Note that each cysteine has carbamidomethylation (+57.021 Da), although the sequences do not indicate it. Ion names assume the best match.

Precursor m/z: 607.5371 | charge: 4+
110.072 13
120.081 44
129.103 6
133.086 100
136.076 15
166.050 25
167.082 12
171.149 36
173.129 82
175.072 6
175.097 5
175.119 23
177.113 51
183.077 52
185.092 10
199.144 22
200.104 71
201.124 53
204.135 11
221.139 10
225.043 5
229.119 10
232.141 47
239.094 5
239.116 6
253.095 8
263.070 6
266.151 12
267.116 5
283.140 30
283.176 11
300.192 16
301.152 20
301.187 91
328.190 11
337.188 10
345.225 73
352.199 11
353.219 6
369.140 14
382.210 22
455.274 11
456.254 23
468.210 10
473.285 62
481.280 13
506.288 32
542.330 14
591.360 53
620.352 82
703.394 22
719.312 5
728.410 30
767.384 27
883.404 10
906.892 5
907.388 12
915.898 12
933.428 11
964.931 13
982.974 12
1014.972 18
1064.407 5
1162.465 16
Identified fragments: 110.07 -> imm. H; 120.08 -> imm. F; 136.08 -> imm. Y; 171.15 -> int(VV-CO); 173.13 -> int(TV-CO); 175.12 -> y1; 183.08 -> b2-NH3; 199.14 -> int(VV); 200.10 -> b2; 201.12 -> int(TV); 229.12 -> int(VE); 232.14 -> y2; 239.12 -> int(TH); 253.10 -> int(HD); 263.07 -> int(DM(+15.99)); 283.14 -> b3-H2O; 300.19 -> int(TVV); 301.15 -> b3; 328.19 -> int(VVE); 345.23 -> y3; 382.21 -> b4-H2O; 455.27 -> y4-H2O; 456.25 -> y4-NH3; 473.29 -> y4; 481.28 -> b5-H2O; 620.35 -> y5; 703.39 -> y6-CH4SO; 767.38 -> y6; 964.93 -> y16++
Peptide candidates: {"AQTVVVEYTHDSNTDM(+15.99)FQIGR": 0.90}
Modifications: oxidation on M16 | Elemental formula: C103H159N29O37S | Calculated monoisotopic mass: 2426.1172 Da | Error: +0.8 ppm | Matched intensity: 58% | Source protein: E3 ubiquitin-protein ligase pellino homolog 1 (PELI1, Q96FA3) | Neutral mass: 2426.119 Da

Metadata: The specimen is from Homo sapiens. Proteolysis: trypsin. The peptide ions were fragmented by HCD.